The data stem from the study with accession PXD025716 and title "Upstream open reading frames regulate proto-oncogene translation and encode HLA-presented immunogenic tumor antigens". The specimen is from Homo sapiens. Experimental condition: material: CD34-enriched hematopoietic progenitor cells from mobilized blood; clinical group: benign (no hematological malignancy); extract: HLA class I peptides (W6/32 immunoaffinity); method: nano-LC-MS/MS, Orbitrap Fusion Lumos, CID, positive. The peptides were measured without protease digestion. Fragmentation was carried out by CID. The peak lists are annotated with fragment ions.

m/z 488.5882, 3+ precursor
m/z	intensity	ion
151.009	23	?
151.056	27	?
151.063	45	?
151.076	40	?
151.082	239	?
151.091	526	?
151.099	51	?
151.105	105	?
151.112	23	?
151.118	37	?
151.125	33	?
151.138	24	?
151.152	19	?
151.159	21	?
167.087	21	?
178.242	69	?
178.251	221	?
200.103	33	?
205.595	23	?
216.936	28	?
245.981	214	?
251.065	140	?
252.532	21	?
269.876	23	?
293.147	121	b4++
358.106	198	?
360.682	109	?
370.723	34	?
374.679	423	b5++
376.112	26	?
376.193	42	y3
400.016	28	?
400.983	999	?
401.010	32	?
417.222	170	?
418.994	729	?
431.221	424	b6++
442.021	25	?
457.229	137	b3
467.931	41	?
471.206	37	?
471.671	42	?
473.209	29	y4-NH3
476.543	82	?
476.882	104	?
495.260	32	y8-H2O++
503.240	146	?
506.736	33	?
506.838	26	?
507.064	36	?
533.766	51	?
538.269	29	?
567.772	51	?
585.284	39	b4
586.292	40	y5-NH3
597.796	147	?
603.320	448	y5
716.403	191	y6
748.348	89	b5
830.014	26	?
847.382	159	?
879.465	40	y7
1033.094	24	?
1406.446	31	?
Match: RYHQYILNSNR - 99%
Calculated monoisotopic mass: 1462.7429 Da; Share of listed intensity explained: 27%; Cleavages seen: 5 of 10; Protein match: Melanoma-associated antigen D4 (MAGED4, Q96JG8); Organism: Homo sapiens; Observed mass: 1462.743 Da; Order not fixed by the main ion series: R1-H3, L7-N8, S9-R11